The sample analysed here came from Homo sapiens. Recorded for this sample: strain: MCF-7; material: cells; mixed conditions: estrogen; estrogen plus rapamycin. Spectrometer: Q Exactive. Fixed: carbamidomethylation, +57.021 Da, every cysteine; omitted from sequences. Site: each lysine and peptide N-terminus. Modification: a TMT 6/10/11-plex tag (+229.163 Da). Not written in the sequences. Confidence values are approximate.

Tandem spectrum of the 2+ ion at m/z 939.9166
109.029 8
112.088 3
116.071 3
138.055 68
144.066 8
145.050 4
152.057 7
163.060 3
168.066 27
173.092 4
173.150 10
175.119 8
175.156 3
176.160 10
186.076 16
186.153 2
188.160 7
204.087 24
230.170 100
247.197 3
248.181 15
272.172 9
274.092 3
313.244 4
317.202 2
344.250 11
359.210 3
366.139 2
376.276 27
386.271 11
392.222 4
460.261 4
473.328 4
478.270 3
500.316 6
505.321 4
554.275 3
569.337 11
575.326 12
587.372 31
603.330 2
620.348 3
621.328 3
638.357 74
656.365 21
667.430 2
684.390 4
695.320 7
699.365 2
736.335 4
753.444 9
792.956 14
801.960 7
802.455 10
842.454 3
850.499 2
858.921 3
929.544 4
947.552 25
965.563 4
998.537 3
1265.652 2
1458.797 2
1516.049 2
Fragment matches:
mz,ion
376.276,y1
587.372,y3
386.271,b1
500.316,b2
753.444,y5-H3PO4
850.499,y6-H3PO4
947.552,y7-H3PO4
569.337,b3-H3PO4
736.335,b4-H3PO4
112.088,immonium R-NH3
230.170,whole tag
Top hit: RNS[+79.9663]S[+79.9663]PPPS[+79.9663]PNK
ID confidence: 99%
Alternative assignments: none in contention
Modifications: phosphorylation on S3, phosphorylation on S4 and phosphorylation on S8 | Calculated monoisotopic mass: 1877.8245 Da | Explained intensity: 33% | Bond coverage: 4 of 10 | From protein: Plasma membrane calcium-transporting ATPase 1 (ATP2B1, P20020) | Organism: Homo sapiens | Precursor neutral mass: 1877.819 Da